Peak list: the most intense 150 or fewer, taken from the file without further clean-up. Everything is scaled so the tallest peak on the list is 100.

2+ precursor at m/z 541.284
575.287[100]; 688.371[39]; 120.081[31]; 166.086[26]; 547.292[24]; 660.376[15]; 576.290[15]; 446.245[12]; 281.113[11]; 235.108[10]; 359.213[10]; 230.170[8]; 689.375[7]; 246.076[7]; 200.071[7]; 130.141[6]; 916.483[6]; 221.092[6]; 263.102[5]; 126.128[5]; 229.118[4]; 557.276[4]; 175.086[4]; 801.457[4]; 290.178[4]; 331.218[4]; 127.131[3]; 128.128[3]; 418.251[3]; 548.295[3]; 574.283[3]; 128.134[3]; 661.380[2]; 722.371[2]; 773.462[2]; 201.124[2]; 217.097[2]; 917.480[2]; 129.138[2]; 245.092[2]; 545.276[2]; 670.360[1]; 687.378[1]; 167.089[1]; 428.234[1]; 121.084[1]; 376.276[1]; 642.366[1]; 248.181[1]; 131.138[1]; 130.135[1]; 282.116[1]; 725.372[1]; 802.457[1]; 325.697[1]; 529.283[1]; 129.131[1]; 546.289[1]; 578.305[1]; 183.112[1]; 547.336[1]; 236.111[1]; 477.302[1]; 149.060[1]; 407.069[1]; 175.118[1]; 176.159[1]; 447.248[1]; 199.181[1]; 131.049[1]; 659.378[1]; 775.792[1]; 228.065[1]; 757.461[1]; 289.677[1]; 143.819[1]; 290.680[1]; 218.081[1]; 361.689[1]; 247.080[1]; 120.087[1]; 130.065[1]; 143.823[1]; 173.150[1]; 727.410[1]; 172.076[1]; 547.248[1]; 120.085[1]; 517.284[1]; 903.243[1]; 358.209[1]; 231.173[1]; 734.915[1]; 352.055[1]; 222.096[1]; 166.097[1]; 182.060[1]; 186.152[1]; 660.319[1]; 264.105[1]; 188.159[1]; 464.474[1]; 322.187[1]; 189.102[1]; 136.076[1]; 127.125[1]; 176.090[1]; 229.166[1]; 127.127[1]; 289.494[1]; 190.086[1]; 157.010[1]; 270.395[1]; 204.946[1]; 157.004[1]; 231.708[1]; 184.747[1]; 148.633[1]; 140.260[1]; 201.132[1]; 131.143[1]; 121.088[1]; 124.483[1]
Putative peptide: (tmt)-ESEIIDF (confidence 0.99)
Mods: a TMT 6/10/11-plex tag on the N-terminus
Calculated mass: 1080.5542 Da
Cleavages seen: 6 of 6
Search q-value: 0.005
Source protein: Small ribosomal subunit protein uS5 (RPS2, P15880)
Species: Homo sapiens
Precursor neutral mass: 1080.553 Da
Fragment assignments:
  575.287 b3
  688.371 b4
  120.081 imm(F)
  166.086 y1
  547.292 a3
  660.376 a4
  576.290 b3 13C
  446.245 b2
  281.113 y2
  359.213 b1
  230.170 whole tag
  689.375 b4 13C
  130.141 reporter
  916.483 b6
  263.102 y2-H2O
  126.128 reporter
  229.118 int. ID
  557.276 b3-H2O
  801.457 b5
  331.218 a1
  127.131 reporter
  128.128 reporter
  418.251 a2
  548.295 a3 13C
  128.134 reporter
  661.380 a4 13C
  773.462 a5
  201.124 int. ID-CO
  917.480 b6 13C
  129.138 reporter
  670.360 b4-H2O
  167.089 y1 13C
  428.234 b2-H2O
  121.084 imm(F) 13C
  131.138 reporter
  130.135 reporter
  282.116 y2 13C
  802.457 b5 13C
  129.131 reporter
  447.248 b2 13C
  231.173 whole tag 13C
  264.105 y2-H2O 13C
  127.125 reporter
  127.127 reporter
  131.143 reporter

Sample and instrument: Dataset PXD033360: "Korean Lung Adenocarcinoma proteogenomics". organism=Homo sapiens. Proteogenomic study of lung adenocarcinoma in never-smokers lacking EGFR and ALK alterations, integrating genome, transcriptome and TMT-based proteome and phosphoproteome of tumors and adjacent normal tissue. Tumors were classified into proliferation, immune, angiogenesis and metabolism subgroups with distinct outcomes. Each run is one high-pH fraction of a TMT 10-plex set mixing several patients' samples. Conditions of this sample: material: lung tissue; clinical group: never-smoker lung adenocarcinoma without EGFR or ALK alteration; extract: tryptic peptides, high-pH reversed-phase fraction, global proteome; fraction: 5. Proteins were digested with trypsin. Acquisition: HCD on Q Exactive.